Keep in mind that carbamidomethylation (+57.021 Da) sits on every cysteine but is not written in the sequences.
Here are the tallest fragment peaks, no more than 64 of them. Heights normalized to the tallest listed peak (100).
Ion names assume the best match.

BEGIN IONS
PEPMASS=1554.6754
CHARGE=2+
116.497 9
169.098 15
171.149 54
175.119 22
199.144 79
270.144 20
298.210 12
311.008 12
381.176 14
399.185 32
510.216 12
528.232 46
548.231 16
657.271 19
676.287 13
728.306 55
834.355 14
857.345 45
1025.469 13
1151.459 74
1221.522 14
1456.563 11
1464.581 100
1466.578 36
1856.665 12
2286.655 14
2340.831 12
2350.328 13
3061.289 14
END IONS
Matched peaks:
  175.119 y1 +R
  548.231 y4 +EED
  676.287 y5 +Q
  834.355 y7 +SA
  1151.459 y10 +GEM
  1464.581 y13 +PTD
  199.144 b2 +VV
  298.210 b3 +V
  171.149 a2
  169.098 int(PA)
  270.144 int(PAT)
  399.185 int(PATE)
  528.232 int(PATEE)
  657.271 int(PATEEE)
Top candidate: VVVPATEEEAEVDEFPTDGEMSAQEEDR, fairly high, 90%
Calculated mass: 3107.3401 Da | Matched intensity: 64% | Species: Homo sapiens | Measured neutral mass: 3107.336 Da

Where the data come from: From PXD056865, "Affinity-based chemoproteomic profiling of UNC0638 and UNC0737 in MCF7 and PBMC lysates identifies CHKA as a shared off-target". The analysed material came from Homo sapiens. Sample details: strain: MCF7; material: whole cell lysate; extract: affinity pull-down on immobilised UNC0965 (biotinylated UNC0638). Protein digestion was performed with trypsin. Which instrument? Q Exactive. Fragment m/z values are singly charged equivalents where a charge could be assigned, and as recorded otherwise.